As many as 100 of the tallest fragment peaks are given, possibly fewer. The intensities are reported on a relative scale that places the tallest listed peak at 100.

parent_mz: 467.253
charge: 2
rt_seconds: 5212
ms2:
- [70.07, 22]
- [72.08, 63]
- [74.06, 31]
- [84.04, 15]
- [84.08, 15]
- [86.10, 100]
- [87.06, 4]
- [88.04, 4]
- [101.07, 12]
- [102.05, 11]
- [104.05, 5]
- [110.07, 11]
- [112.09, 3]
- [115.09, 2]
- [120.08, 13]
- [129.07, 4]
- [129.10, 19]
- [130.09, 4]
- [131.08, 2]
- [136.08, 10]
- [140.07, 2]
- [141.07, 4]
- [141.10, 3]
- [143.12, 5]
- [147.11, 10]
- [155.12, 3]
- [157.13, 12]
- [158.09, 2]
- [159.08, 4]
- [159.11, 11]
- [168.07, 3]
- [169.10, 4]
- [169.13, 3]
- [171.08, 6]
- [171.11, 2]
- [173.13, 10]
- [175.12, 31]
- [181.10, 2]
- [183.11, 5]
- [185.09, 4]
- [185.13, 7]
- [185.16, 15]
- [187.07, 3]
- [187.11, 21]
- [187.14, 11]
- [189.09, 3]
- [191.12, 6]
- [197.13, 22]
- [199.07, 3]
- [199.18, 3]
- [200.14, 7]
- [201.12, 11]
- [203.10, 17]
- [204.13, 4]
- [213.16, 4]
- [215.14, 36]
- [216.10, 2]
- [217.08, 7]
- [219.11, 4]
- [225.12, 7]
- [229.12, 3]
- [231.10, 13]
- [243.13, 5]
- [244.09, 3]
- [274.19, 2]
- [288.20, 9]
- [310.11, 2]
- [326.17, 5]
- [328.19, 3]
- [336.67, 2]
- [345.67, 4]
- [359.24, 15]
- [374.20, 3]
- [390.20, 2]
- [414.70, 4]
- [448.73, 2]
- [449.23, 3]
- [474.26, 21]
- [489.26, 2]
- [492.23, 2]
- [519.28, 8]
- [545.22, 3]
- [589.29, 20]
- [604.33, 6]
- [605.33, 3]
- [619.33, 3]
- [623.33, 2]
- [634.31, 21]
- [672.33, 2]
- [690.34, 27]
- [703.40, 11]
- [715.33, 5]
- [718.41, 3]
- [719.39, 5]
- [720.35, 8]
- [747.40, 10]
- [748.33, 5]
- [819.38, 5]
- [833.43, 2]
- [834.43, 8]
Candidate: VSLN[Deamidated]SSAVR - 90%
Elemental formula: C38H68N12O15 | Backbone bonds with an ion: 6 of 8 | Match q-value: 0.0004
Interpreted peaks: 72.08 -> immonium V | 86.10 -> immonium L/I | 112.09 -> immonium R-NH3 | 158.09 -> y1-NH3+ | 159.11 -> a2+ | 169.10 -> b2-H2O+ | 175.12 -> y1+ | 187.11 -> b2+ | 274.19 -> y2+ | 374.20 -> y7++ | 519.28 -> y5+ | 634.31 -> y6+ | 747.40 -> y7+ | 834.43 -> y8+

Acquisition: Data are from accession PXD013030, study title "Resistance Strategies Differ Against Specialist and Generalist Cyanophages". Conditions of this sample: organism: Synechococcus; treatment: cyanophage infection. The proteins underwent trypsin digestion. Acquisition details: instrument Q Exactive, fragmentation HCD.